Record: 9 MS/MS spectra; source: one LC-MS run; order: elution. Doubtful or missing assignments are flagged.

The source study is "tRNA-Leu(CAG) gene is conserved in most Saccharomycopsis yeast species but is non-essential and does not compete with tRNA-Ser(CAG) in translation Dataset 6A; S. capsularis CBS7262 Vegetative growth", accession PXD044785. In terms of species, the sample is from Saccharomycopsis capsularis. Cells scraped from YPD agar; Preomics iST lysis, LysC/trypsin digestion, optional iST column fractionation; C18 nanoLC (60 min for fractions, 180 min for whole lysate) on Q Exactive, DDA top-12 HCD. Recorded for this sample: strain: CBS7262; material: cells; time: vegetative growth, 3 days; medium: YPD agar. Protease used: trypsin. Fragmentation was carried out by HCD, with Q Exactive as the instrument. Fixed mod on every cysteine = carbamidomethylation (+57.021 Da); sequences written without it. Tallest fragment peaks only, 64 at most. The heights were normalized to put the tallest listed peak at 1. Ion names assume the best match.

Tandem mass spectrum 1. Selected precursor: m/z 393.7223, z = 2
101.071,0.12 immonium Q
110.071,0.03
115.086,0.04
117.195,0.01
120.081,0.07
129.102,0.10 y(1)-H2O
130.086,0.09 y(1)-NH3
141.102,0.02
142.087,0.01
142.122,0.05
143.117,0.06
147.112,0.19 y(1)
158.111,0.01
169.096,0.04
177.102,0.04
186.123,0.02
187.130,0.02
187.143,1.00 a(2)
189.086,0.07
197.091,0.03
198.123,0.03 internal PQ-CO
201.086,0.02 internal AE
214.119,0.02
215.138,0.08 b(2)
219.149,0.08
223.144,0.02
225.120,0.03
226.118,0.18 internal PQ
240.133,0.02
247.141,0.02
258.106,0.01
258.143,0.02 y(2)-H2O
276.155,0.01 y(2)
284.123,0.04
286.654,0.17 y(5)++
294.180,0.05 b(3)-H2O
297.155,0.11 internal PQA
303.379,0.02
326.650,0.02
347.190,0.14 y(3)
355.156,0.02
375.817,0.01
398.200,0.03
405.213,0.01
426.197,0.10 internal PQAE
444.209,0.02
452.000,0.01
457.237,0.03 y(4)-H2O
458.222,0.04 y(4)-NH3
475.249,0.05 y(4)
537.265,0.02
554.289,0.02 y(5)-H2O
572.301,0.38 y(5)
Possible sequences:
* TIPQAEK (0.90)
Mods: none
Chemical formula: C34H59N9O12
Calculated mass: 785.4283 Da
Intensity explained: 76%
Cleavages seen: 5 of 6

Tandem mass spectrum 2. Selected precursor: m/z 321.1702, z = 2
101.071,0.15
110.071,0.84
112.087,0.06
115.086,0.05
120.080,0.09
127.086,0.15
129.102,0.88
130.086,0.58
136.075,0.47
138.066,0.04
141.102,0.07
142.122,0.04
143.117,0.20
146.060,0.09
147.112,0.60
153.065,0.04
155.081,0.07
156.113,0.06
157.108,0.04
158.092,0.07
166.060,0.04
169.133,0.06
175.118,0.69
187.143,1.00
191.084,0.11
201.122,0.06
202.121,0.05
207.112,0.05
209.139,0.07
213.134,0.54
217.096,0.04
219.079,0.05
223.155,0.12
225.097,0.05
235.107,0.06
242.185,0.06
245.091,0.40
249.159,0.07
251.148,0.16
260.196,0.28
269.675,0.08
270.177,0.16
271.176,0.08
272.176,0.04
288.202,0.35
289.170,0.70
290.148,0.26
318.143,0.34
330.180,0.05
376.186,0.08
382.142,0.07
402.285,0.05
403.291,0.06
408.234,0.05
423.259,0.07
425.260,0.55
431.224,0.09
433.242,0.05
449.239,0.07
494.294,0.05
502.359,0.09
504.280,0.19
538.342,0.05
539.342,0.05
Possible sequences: no reliable match

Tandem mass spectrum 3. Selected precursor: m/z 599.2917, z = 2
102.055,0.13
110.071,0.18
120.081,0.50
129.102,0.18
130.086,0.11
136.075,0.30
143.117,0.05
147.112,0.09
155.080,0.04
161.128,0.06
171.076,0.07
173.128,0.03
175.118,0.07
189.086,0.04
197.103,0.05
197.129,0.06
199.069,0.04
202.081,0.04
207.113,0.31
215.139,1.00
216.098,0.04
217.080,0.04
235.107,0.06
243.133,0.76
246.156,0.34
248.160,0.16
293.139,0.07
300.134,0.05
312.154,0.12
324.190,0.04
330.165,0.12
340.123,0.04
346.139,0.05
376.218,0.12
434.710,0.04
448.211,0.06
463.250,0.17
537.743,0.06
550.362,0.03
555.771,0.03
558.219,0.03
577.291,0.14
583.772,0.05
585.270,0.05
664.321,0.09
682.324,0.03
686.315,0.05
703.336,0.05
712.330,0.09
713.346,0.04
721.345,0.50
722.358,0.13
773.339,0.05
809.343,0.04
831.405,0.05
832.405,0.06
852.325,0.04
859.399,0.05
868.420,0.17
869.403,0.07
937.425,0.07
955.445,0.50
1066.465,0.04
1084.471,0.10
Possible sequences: no reliable match

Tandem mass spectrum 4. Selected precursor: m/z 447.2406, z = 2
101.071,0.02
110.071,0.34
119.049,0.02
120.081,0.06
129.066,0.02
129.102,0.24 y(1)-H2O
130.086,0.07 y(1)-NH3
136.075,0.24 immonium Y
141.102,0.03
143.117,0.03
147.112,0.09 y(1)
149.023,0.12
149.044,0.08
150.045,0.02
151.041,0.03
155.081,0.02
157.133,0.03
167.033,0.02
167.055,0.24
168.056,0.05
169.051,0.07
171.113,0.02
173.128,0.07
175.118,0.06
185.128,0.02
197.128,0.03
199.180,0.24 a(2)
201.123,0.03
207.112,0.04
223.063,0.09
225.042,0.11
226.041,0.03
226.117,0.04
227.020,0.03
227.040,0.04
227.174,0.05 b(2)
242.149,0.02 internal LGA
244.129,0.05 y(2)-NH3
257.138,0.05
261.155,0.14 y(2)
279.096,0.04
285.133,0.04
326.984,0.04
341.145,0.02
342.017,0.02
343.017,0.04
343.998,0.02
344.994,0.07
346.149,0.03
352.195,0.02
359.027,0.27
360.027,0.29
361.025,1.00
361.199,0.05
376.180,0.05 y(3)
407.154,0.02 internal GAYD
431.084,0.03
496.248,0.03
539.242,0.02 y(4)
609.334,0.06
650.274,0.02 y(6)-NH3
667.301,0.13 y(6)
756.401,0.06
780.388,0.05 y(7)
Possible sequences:
* ILGAYDNK (0.95)
Mods: none
Chemical formula: C40H64N10O13
Calculated mass: 892.4654 Da
Intensity explained: 26%
Cleavages seen: 6 of 7

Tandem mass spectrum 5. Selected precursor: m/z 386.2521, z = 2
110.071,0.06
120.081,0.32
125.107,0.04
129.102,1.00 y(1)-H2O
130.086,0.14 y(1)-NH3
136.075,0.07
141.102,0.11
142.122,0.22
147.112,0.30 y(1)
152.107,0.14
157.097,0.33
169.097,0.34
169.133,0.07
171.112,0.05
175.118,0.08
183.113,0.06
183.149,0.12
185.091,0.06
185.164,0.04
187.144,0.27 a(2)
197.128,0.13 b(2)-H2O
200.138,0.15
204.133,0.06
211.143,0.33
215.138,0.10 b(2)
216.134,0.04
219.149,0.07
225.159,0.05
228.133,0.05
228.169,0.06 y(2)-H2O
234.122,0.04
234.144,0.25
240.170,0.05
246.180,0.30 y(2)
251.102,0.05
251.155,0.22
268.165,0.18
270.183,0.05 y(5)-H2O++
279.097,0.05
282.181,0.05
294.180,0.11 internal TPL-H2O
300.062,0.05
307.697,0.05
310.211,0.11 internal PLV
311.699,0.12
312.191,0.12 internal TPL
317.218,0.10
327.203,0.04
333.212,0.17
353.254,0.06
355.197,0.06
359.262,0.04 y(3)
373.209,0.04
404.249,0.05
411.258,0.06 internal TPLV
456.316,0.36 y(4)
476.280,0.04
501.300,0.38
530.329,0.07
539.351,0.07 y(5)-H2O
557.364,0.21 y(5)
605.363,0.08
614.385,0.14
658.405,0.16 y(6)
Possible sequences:
* LTTPLVK (0.95)
Mods: none
Chemical formula: C36H66N8O10
Calculated mass: 770.4902 Da
Intensity explained: 41%
Cleavages seen: 6 of 6

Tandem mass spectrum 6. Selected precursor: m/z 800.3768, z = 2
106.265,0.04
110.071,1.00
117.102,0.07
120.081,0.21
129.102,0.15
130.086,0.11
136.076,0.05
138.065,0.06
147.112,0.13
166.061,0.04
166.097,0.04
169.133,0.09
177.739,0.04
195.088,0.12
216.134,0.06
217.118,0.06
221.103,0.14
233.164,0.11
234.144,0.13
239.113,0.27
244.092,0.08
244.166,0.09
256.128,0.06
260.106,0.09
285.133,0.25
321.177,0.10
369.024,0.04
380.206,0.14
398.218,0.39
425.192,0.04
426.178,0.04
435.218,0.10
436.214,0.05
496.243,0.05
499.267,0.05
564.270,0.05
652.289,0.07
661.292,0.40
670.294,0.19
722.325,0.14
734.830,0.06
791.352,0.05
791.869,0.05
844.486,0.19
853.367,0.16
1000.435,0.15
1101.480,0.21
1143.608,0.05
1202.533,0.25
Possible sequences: unassigned

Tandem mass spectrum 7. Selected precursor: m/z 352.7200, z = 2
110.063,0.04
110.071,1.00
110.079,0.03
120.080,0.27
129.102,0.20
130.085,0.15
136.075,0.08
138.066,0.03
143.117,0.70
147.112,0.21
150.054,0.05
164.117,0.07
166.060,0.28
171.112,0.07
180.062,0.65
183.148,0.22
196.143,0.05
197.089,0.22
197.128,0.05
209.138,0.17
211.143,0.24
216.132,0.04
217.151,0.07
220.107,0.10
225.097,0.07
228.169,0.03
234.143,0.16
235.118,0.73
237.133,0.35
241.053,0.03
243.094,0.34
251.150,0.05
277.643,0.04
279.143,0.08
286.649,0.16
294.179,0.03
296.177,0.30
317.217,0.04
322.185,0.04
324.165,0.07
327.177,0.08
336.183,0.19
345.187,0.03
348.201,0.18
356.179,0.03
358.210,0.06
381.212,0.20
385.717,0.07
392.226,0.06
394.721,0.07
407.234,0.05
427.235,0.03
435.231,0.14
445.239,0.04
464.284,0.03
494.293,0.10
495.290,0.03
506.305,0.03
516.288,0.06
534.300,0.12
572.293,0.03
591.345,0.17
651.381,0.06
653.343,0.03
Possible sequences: unknown

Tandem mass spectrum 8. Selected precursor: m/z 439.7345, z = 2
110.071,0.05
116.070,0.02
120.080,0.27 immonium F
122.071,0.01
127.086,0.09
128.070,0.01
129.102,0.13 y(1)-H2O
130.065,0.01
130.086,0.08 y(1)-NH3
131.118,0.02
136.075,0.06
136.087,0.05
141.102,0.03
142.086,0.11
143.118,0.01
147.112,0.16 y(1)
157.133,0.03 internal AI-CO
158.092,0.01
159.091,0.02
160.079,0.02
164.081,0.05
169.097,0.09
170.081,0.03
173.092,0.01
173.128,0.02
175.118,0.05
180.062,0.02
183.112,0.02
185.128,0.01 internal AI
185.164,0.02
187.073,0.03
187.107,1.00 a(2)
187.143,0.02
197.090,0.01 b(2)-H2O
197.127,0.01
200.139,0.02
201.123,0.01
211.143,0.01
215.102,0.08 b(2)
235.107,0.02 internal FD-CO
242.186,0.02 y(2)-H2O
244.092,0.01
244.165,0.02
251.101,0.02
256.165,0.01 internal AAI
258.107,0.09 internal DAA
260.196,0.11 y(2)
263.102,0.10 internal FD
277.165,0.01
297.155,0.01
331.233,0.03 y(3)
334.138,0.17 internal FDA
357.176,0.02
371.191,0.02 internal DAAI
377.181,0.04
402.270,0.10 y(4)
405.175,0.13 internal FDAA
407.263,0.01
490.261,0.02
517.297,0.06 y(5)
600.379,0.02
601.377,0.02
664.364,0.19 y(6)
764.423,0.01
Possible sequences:
* DVFDAAIK (0.95)
Mods: none
Chemical formula: C40H63N9O13
Calculated mass: 877.4545 Da
Intensity explained: 71%
Cleavages seen: 6 of 7

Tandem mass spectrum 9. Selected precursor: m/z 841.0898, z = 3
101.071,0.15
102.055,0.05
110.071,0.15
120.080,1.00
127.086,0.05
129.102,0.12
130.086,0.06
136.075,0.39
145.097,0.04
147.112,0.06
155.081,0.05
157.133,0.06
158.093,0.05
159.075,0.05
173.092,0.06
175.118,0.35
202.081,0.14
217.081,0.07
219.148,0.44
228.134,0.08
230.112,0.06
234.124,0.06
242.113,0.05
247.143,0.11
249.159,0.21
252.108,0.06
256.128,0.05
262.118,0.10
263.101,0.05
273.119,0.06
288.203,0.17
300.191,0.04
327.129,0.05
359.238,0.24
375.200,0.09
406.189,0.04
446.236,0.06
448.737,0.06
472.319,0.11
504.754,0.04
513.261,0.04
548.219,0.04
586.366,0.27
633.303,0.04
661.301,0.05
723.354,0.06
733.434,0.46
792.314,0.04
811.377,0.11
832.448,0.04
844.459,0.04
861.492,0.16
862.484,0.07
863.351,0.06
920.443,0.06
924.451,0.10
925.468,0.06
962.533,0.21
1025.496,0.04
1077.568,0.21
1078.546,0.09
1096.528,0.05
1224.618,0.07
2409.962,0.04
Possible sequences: none found